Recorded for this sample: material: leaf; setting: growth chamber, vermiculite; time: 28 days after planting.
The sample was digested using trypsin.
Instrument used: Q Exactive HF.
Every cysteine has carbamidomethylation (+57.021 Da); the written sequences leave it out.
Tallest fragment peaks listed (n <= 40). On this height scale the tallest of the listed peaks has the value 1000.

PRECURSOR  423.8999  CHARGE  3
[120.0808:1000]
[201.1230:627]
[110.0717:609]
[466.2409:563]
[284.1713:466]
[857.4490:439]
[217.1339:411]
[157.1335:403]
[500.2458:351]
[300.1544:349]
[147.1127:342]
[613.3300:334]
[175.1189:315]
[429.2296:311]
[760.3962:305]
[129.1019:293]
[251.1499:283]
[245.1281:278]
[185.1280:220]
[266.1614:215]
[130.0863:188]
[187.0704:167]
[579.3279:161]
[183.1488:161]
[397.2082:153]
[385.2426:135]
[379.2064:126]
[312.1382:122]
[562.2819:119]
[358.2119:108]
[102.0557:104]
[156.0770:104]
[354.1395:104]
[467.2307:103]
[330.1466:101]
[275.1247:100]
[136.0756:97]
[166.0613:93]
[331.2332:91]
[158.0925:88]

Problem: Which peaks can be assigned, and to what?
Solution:
147.11	y1
284.17	y2
500.25	y4
613.33	y5
760.40	y6
857.45	y7
429.23	y7^2+
185.13	b2
300.15	b3
129.10	y1-H2O
130.09	y1-NH3
266.16	y2-H2O
157.13	a2
187.07	internal-AD
201.12	internal-LS
217.13	internal-PF-CO
245.13	internal-PF
354.14	internal-SEH
358.21	internal-IPF
397.21	internal-ADIP
102.06	immonium E
110.07	immonium H
120.08	immonium F

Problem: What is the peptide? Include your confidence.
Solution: IADIPFLSEHK
How sure: almost certain
Not ruled out: none

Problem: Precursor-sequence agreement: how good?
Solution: Referenced to the computed m/z of 423.8994, the error is +1.1 ppm.

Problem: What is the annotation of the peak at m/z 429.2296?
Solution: Assignment for m/z 429.2296: y7^2+, i.e. the last 7 residues (PFLSEHK), charge 2+.